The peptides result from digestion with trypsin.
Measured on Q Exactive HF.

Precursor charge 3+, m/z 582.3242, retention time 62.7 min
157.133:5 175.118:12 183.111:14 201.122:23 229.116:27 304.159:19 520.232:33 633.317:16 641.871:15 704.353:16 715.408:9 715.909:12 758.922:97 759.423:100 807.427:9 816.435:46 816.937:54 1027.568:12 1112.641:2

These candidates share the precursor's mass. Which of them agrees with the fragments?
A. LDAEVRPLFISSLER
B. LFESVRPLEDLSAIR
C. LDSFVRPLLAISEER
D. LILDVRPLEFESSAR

LDSFVRPLLAISEER, option C. Matching the b and y ions to the spectrum gives 5 for A, 2 for B, 12 for C and 2 for D.

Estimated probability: 99%
Fragment assignments:
y1 +R 175.118
y2 +E 304.159
y4 +SE 520.232
y5 +I 633.317
y6 +A 704.353
y9 +PLL 1027.568
y11²⁺ +VR 641.871
y12²⁺ +F 715.408
y13²⁺ +S 758.922
y14²⁺ +D 816.435
b2 +LD 229.116
b10 1112.641
y14-H2O²⁺ 807.427
a2 201.122
y12²⁺ isotope 715.909
y13²⁺ isotope 759.423
y14²⁺ isotope 816.937